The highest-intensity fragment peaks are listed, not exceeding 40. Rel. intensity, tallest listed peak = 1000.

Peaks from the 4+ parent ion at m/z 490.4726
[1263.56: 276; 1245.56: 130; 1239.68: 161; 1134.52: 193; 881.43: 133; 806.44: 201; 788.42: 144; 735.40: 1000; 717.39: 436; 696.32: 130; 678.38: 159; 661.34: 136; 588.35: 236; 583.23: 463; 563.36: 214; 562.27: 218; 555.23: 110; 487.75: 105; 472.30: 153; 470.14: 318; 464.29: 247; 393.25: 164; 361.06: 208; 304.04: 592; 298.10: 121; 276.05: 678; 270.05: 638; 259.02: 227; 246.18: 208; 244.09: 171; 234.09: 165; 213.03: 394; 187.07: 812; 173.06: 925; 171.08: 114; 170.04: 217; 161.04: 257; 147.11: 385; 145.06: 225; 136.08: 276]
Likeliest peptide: C(cam)HGDLLEC(cam)ADDRADLAK (high)
Mods: carbamidomethylation on C1 and carbamidomethylation on C8 | Formula: C78H127N25O30S2 | Calculated mass: 1957.8622 Da | Precursor neutral mass: 1957.861 Da
Annotation: 147.11 -> y1, 788.42 -> y7, 487.75 -> y9²⁺, 1134.52 -> y10, 1263.56 -> y11, 298.10 -> b2, 470.14 -> b4, 583.23 -> b5, 696.32 -> b6, 1245.56 -> y11-H2O, 555.23 -> a5

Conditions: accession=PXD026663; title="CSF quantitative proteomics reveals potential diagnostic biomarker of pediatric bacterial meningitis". organism=Homo sapiens. Recorded for this sample: material: cerebrospinal fluid. Proteins were proteolysed with trypsin. Instrument for these spectra: Q Exactive. Peaks come from MaxQuant's processed lists, in which most multiply charged fragments are given as 1+.